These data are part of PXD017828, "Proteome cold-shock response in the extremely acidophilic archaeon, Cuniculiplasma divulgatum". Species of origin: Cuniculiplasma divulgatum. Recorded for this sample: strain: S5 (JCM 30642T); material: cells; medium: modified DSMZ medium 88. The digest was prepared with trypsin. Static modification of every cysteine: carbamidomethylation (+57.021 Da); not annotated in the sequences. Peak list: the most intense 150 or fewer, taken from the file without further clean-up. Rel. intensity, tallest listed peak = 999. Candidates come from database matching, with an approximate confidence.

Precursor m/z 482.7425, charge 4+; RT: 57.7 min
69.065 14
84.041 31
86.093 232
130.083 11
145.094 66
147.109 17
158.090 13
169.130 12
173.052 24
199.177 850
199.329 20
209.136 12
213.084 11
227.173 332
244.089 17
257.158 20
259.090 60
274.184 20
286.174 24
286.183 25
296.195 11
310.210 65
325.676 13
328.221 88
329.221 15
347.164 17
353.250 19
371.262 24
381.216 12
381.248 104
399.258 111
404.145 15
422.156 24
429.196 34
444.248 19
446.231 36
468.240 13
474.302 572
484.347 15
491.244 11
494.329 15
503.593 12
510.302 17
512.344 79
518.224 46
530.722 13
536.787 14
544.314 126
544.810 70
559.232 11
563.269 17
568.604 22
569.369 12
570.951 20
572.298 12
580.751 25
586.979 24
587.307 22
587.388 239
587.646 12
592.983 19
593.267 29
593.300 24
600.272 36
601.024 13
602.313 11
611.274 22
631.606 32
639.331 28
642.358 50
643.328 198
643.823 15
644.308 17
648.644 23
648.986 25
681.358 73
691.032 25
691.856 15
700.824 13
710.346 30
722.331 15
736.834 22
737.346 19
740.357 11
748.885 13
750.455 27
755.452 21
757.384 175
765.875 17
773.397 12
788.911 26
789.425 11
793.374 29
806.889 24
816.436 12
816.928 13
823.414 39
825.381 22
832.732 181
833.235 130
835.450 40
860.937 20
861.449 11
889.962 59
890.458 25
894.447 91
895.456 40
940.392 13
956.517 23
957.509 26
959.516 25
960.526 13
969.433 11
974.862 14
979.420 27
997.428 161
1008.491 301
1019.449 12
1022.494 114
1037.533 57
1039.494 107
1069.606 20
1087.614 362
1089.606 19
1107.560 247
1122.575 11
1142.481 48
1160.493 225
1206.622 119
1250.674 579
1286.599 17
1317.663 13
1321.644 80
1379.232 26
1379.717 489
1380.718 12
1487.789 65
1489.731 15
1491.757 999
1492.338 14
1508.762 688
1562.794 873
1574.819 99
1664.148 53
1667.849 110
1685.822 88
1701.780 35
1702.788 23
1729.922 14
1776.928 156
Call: LITAIGDVVNHDPVVGDR with a calcium ion in place of two protons (+37.947 Da); the site is not settled [highly likely]
Organism: Oryctolagus cuniculus
Measured neutral mass: 1926.941 Da
Assignments:
347.16	y3
446.23	y4
642.36	y6
757.38	y7
894.45	y8
1008.49	y9
1107.56	y10
1206.62	y11
1701.78	y16
227.17	b2
328.22	b3
399.26	b4
512.34	b5
569.37	b6
722.33	b7
1286.60	b12
158.09	y1-NH3
740.36	y7-NH3
310.21	b3-H2O
381.25	b4-H2O
494.33	b5-H2O
199.18	a2
371.26	a4
484.35	a5
286.17	internal ITA
296.20	internal PVV
329.22	b3 M+1
895.46	y8 M+1
1702.79	y16 M+1